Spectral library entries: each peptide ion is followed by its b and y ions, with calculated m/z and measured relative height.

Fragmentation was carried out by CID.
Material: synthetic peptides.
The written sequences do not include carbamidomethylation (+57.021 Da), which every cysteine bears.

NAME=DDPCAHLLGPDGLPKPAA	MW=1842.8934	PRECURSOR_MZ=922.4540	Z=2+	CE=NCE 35
MZ & Relative intensity & Ion \\
258.145 & 0.5 & y3 \\
328.114 & 0.3 & b3 \\
386.240 & 0.4 & y4 \\
433.243 & 0.4 & y9 2+ \\
483.293 & 12.3 & y5 \\
488.145 & 0.7 & b4 \\
518.295 & 0.1 & y11 2+ \\
538.745 & 0.1 & b10 2+ \\
559.182 & 1.8 & b5 \\
596.259 & 0.7 & b11 2+ \\
596.377 & 0.7 & y6 \\
624.769 & 0.4 & b12 2+ \\
643.367 & 0.5 & y13 2+ \\
653.398 & 14.6 & y7 \\
678.885 & 3.0 & y14 2+ \\
681.311 & 0.2 & b13 2+ \\
696.241 & 3.9 & b6 \\
729.838 & 1.0 & b14 2+ \\
758.901 & 0.4 & y15 2+ \\
768.425 & 1.5 & y8 \\
793.885 & 0.7 & b15 2+ \\
807.427 & 100.0 & y16 2+ \\
809.325 & 12.5 & b7 \\
842.412 & 1.8 & b16 2+ \\
864.941 & 17.2 & y17 2+ \\
865.478 & 18.7 & y9 \\
877.930 & 10.3 & b17 2+ \\
979.430 & 6.2 & b9 \\
1035.583 & 10.3 & y11 \\
1076.483 & 1.3 & b10 \\
1148.667 & 6.4 & y12 \\
1191.510 & 14.4 & b11 \\
1248.531 & 1.3 & b12 \\
1285.726 & 4.2 & y13 \\
1356.763 & 3.9 & y14 \\
1361.615 & 18.7 & b13 \\
1458.668 & 1.0 & b14 \\
1516.794 & 0.1 & y15 \\
1586.763 & 2.6 & b15 \\

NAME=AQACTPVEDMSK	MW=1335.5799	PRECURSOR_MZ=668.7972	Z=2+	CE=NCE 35
MZ & Relative intensity & Ion \\
200.103 & 10.8 & b2 \\
234.145 & 2.3 & y2 \\
271.140 & 12.7 & b3 \\
365.185 & 3.1 & y3 \\
403.192 & 2.0 & y7 2+ \\
431.171 & 8.4 & b4 \\
453.715 & 0.5 & y8 2+ \\
480.212 & 10.3 & y4 \\
532.218 & 13.4 & b5 \\
533.731 & 1.1 & y9 2+ \\
569.249 & 12.8 & y10 2+ \\
609.255 & 11.3 & y5 \\
629.271 & 0.3 & b6 \\
633.279 & 6.0 & y11 2+ \\
708.323 & 0.7 & y6 \\
728.340 & 4.2 & b7 \\
805.376 & 66.7 & y7 \\
857.382 & 4.4 & b8 \\
906.424 & 39.0 & y8 \\
972.409 & 4.7 & b9 \\
1066.454 & 38.8 & y9 \\
1103.450 & 4.7 & b10 \\
1137.491 & 100.0 & y10 \\
1190.482 & 3.8 & b11 \\

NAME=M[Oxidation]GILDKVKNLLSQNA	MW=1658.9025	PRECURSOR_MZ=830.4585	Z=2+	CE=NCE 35
MZ & Relative intensity & Ion \\
318.148 & 25.0 & b3 \\
332.156 & 3.9 & y3 \\
387.215 & 0.4 & b7 2+ \\
419.188 & 17.7 & y4 \\
431.232 & 6.2 & b4 \\
444.251 & 1.2 & y8 2+ \\
451.262 & 0.7 & b8 2+ \\
508.284 & 2.1 & b9 2+ \\
532.273 & 12.6 & y5 \\
546.259 & 20.1 & b5 \\
615.346 & 4.9 & y11 2+ \\
621.368 & 9.6 & b11 2+ \\
645.357 & 11.6 & y6 \\
664.884 & 9.7 & b12 2+ \\
671.888 & 9.5 & y12 2+ \\
674.354 & 18.8 & b6 \\
728.430 & 11.6 & y13 2+ \\
728.913 & 49.5 & b13 2+ \\
756.941 & 17.2 & y14 2+ \\
759.400 & 34.8 & y7 \\
773.423 & 39.3 & b7 \\
785.935 & 100.0 & b14 2+ \\
887.495 & 32.6 & y8 \\
901.518 & 17.5 & b8 \\
986.563 & 20.2 & y9 \\
1015.560 & 7.2 & b9 \\
1114.658 & 26.5 & y10 \\
1128.645 & 24.4 & b10 \\
1229.685 & 14.3 & y11 \\
1241.729 & 60.3 & b11 \\
1328.761 & 15.2 & b12 \\
1342.769 & 11.6 & y12 \\
1455.853 & 1.5 & y13 \\
1456.819 & 3.2 & b13 \\
1512.874 & 1.2 & y14 \\

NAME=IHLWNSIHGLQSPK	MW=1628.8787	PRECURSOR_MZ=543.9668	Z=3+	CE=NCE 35
MZ & Relative intensity & Ion \\
166.102 & 1.0 & y3 2+ \\
230.132 & 0.2 & y4 2+ \\
244.166 & 1.5 & y2 \\
251.150 & 15.4 & b2 \\
315.184 & 0.7 & y6 2+ \\
331.198 & 1.2 & y3 \\
332.682 & 0.4 & b5 2+ \\
364.234 & 6.4 & b3 \\
376.198 & 0.9 & b6 2+ \\
383.714 & 11.6 & y7 2+ \\
432.740 & 0.6 & b7 2+ \\
440.256 & 1.1 & y8 2+ \\
459.256 & 1.4 & y4 \\
483.772 & 3.5 & y9 2+ \\
501.269 & 5.7 & b8 2+ \\
529.780 & 4.7 & b9 2+ \\
550.314 & 0.4 & b4 \\
572.340 & 2.2 & y5 \\
586.322 & 2.8 & b10 2+ \\
629.362 & 11.2 & y6 \\
633.833 & 28.1 & y11 2+ \\
650.352 & 2.1 & b11 2+ \\
664.357 & 2.2 & b5 \\
690.375 & 100.0 & y12 2+ \\
693.867 & 3.2 & b12 2+ \\
742.394 & 2.1 & b13 2+ \\
751.389 & 5.1 & b6 \\
758.905 & 3.0 & y13 2+ \\
766.421 & 10.6 & y7 \\
864.473 & 3.4 & b7 \\
879.505 & 0.5 & y8 \\
966.537 & 1.1 & y9 \\
1001.532 & 0.2 & b8 \\
1058.553 & 0.1 & b9 \\
1080.580 & 0.7 & y10 \\
1171.637 & 0.1 & b10 \\
1266.659 & 0.1 & y11 \\

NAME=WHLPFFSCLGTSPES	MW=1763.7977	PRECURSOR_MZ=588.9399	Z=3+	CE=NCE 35
MZ & Relative intensity & Ion \\
219.118 & 0.2 & b3 2+ \\
235.092 & 0.8 & y2 \\
324.146 & 0.6 & b2 \\
332.145 & 2.1 & y3 \\
341.179 & 0.4 & b5 2+ \\
414.713 & 3.9 & b6 2+ \\
419.177 & 0.2 & y4 \\
437.230 & 1.6 & b3 \\
458.229 & 4.0 & b7 2+ \\
520.225 & 1.6 & y5 \\
534.282 & 6.0 & b4 \\
538.245 & 4.9 & b8 2+ \\
577.246 & 100.0 & y6 \\
594.787 & 4.6 & b9 2+ \\
673.821 & 1.3 & b11 2+ \\
681.351 & 2.4 & b5 \\
690.330 & 8.0 & y7 \\
717.337 & 3.1 & b12 2+ \\
765.864 & 0.4 & b13 2+ \\
789.867 & 0.4 & y14 2+ \\
828.419 & 3.0 & b6 \\
830.385 & 56.7 & b14 2+ \\
850.361 & 1.4 & y8 \\
915.451 & 1.1 & b7 \\
937.393 & 1.4 & y9 \\
1075.482 & 0.9 & b8 \\
1084.462 & 0.1 & y10 \\
1188.566 & 0.1 & b9 \\

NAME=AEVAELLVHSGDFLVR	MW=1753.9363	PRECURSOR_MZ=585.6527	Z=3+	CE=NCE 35
MZ & Relative intensity & Ion \\
175.119 & 0.3 & y1 \\
201.087 & 10.5 & b2 \\
267.674 & 0.3 & y4 2+ \\
274.187 & 1.1 & y2 \\
300.155 & 5.8 & b3 \\
325.187 & 0.2 & y5 2+ \\
371.193 & 2.5 & b4 \\
387.271 & 2.1 & y3 \\
397.214 & 0.5 & y7 2+ \\
465.743 & 5.7 & y8 2+ \\
481.769 & 4.9 & b9 2+ \\
500.235 & 2.0 & b5 \\
515.277 & 5.5 & y9 2+ \\
525.285 & 0.6 & b10 2+ \\
534.340 & 3.0 & y4 \\
553.796 & 1.4 & b11 2+ \\
571.819 & 10.1 & y10 2+ \\
611.309 & 1.9 & b12 2+ \\
613.319 & 2.5 & b6 \\
628.362 & 5.3 & y11 2+ \\
649.367 & 2.3 & y5 \\
684.843 & 2.9 & b13 2+ \\
692.883 & 19.4 & y12 2+ \\
706.388 & 1.0 & y6 \\
726.403 & 3.2 & b7 \\
728.401 & 57.3 & y13 2+ \\
741.385 & 2.9 & b14 2+ \\
777.936 & 100.0 & y14 2+ \\
790.920 & 1.0 & b15 2+ \\
793.420 & 3.8 & y7 \\
825.472 & 1.7 & b8 \\
842.457 & 1.3 & y15 2+ \\
930.479 & 0.7 & y8 \\
962.531 & 0.3 & b9 \\
1029.548 & 0.2 & y9 \\
1049.563 & 0.1 & b10 \\
1106.584 & 0.1 & b11 \\
1221.611 & 0.5 & b12 \\
1255.716 & 0.1 & y11 \\
1368.679 & 0.1 & b13 \\

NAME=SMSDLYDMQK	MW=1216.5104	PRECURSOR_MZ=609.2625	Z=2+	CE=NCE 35
MZ & Relative intensity & Ion \\
219.080 & 15.3 & b2 \\
275.171 & 2.4 & y2 \\
306.112 & 5.7 & b3 \\
399.197 & 0.8 & y6 2+ \\
406.212 & 8.8 & y3 \\
421.139 & 6.5 & b4 \\
456.710 & 0.2 & y7 2+ \\
500.226 & 11.3 & y8 2+ \\
521.239 & 30.9 & y4 \\
534.223 & 19.7 & b5 \\
565.746 & 3.5 & y9 2+ \\
684.302 & 60.8 & y5 \\
697.286 & 14.2 & b6 \\
797.386 & 17.1 & y6 \\
812.313 & 8.8 & b7 \\
912.413 & 17.6 & y7 \\
943.354 & 4.2 & b8 \\
999.445 & 100.0 & y8 \\
1071.412 & 7.9 & b9 \\
1130.486 & 0.1 & y9 \\

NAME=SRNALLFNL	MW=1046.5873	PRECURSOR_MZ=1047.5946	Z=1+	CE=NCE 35
MZ & Relative intensity & Ion \\
358.183 & 9.2 & b3 \\
393.213 & 4.0 & y3 \\
429.220 & 8.7 & b4 \\
506.297 & 5.8 & y4 \\
542.305 & 21.6 & b5 \\
619.381 & 2.7 & y5 \\
655.389 & 30.6 & b6 \\
690.419 & 3.3 & y6 \\
802.457 & 41.9 & b7 \\
804.461 & 3.1 & y7 \\
916.500 & 100.0 & b8 \\
960.562 & 5.4 & y8 \\

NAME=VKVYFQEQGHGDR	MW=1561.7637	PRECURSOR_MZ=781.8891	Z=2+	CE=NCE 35
MZ & Relative intensity & Ion \\
228.171 & 4.2 & b2 \\
290.146 & 2.5 & y2 \\
327.239 & 11.6 & b3 \\
335.157 & 2.5 & y6 2+ \\
347.167 & 26.4 & y3 \\
383.218 & 0.9 & b6 2+ \\
484.226 & 13.3 & y4 \\
490.302 & 9.9 & b4 \\
537.242 & 17.5 & y9 2+ \\
540.280 & 4.2 & b9 2+ \\
541.248 & 43.6 & y5 \\
618.773 & 17.6 & y10 2+ \\
637.320 & 15.9 & b11 2+ \\
637.371 & 15.9 & b5 \\
668.307 & 100.0 & y11 2+ \\
669.306 & 50.4 & y6 \\
732.355 & 23.8 & y12 2+ \\
765.429 & 35.3 & b6 \\
798.349 & 40.1 & y7 \\
894.472 & 18.6 & b7 \\
926.407 & 47.9 & y8 \\
1022.531 & 15.5 & b8 \\
1073.476 & 69.9 & y9 \\
1079.552 & 11.9 & b9 \\
1216.611 & 14.0 & b10 \\
1236.539 & 83.3 & y10 \\
1273.632 & 5.7 & b11 \\
1335.608 & 36.5 & y11 \\
1388.659 & 30.9 & b12 \\

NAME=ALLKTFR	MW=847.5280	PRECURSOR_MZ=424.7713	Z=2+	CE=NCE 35
MZ & Relative intensity & Ion \\
175.119 & 17.1 & y1 \\
185.128 & 34.4 & b2 \\
264.181 & 0.1 & b5 2+ \\
276.169 & 6.9 & y4 2+ \\
298.213 & 8.6 & b3 \\
322.187 & 8.5 & y2 \\
332.711 & 100.0 & y5 2+ \\
337.715 & 0.2 & b6 2+ \\
389.253 & 35.1 & y6 2+ \\
426.307 & 0.1 & b4 \\
527.355 & 3.1 & b5 \\
551.330 & 84.2 & y4 \\
664.414 & 83.0 & y5 \\
674.424 & 2.6 & b6 \\
777.498 & 1.2 & y6 \\